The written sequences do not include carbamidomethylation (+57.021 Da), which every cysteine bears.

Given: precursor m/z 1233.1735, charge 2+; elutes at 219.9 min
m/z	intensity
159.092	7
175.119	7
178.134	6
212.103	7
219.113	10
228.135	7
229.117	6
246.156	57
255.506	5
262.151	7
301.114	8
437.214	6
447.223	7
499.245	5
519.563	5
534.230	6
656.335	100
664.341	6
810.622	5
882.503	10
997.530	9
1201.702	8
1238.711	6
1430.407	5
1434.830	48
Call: FAVELNELDPVLKDLLPPTDAR
Probability correct: 90%
Competing matches: nothing close
Chemical formula: C112H181N27O35; Precursor mass error: +4.5 ppm; Share of listed intensity explained: 76%; Precursor neutral mass: 2464.332 Da
Peaks accounted for: y(1) 175.119, y(2) 246.156, y(6) 656.335, y(8) 882.503, y(9) 997.530, y(11) 1238.711, y(13) 1434.830, b(2) 219.113, b(4) 447.223, int(LN) 228.135, int(VE) 229.117

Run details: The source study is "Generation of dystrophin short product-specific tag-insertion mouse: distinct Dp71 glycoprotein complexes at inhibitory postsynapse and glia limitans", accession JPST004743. In terms of species, the sample is from Mus musculus. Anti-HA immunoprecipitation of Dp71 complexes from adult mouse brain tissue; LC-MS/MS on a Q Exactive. Cleavage enzyme: trypsin. Mass spectrometer: Q Exactive. Fragmentation method: HCD.